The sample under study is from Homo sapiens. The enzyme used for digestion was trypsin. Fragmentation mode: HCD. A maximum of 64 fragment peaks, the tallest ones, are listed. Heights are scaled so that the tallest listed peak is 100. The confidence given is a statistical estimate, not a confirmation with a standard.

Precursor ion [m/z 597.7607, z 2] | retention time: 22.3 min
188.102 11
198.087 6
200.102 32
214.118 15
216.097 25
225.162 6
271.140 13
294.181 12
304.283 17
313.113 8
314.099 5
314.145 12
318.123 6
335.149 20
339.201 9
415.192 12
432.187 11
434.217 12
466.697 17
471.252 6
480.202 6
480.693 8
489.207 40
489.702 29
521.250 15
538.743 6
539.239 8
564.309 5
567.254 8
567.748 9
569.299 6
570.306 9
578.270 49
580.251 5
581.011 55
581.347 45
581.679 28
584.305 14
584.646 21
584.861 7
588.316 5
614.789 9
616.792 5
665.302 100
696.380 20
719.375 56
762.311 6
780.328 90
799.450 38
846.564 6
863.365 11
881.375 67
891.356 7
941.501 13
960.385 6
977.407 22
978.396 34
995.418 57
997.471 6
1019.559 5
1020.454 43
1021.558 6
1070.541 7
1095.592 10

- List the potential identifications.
    [Carbamyl]-GVNTDSGSVC[Carbamidomethyl]R, 99%

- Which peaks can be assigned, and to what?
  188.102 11 int(NT-CO)
198.087 6 int(NT-H2O)
200.102 32 b2
214.118 15 int(VN)
216.097 25 int(NT)
225.162 6 ?
271.140 13 ?
294.181 12 ?
304.283 17 ?
313.113 8 ?
314.099 5 ?
314.145 12 b3
318.123 6 y2-NH3
335.149 20 y2
339.201 9 ?
415.192 12 b4
432.187 11 y8-H2O++
434.217 12 y3
466.697 17 ?
471.252 6 ?
480.202 6 ?
480.693 8 ?
489.207 40 y9-H2O++
489.702 29 y9-NH3++
521.250 15 y4
538.743 6 y10-H2O++
539.239 8 y10-NH3++
564.309 5 ?
567.254 8 ?
567.748 9 ?
569.299 6 ?
570.306 9 ?
578.270 49 y5
580.251 5 ?
581.011 55 ?
581.347 45 ?
581.679 28 ?
584.305 14 ?
584.646 21 ?
584.861 7 ?
588.316 5 ?
614.789 9 ?
616.792 5 ?
665.302 100 y6
696.380 20 ?
719.375 56 ?
762.311 6 y7-H2O
780.328 90 y7
799.450 38 ?
846.564 6 ?
863.365 11 y8-H2O
881.375 67 y8
891.356 7 ?
941.501 13 ?
960.385 6 ?
977.407 22 y9-H2O
978.396 34 y9-NH3
995.418 57 y9
997.471 6 ?
1019.559 5 ?
1020.454 43 ?
1021.558 6 ?
1070.541 7 ?
1095.592 10 ?

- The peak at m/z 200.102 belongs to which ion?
  m/z 200.102 is identified as b2, representing the first 2 residues (GV), charge 1+.

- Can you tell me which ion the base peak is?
  The peak at m/z 665.302 belongs to y6, i.e. the last 6 residues (SGSVCR), charge 1+.